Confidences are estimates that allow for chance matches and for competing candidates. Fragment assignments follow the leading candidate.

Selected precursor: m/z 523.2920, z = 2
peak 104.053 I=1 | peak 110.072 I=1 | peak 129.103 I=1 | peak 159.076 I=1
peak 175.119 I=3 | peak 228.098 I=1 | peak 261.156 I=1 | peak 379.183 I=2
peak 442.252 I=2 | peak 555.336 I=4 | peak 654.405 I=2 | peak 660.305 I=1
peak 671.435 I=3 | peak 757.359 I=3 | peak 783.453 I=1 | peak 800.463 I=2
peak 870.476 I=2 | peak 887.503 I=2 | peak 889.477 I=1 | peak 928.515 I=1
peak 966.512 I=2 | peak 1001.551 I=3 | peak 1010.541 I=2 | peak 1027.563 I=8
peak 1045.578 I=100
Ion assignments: b2 159.08 | y1 175.12 | b3-H2O 228.10 | y3-NH3 442.25 | y4-NH3 555.34 | y5-NH3 654.41 | y5 671.44 | y6-NH3 783.45 | y6 800.46 | y7-NH3 870.48 | y7 887.50 | precursor 1045.58
Likeliest peptide: GTSEVIQRR (very strong)
Modified residues: none; Calculated mass: 1044.5676 Da; Share of listed intensity explained: 82%; Backbone bonds with an ion: 4 of 8; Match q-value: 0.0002; Protein match: Paired amphipathic helix protein Sin3b (SIN3B, O75182); Protein's organism: Homo sapiens; Order not fixed by the main ion series: G1-T2, V5-R8

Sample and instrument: Species of origin: Homo sapiens. Sample details: extract: MHC class I immunoprecipitated peptides. No protease was used to prepare these peptides. Source instrument: orbitrap.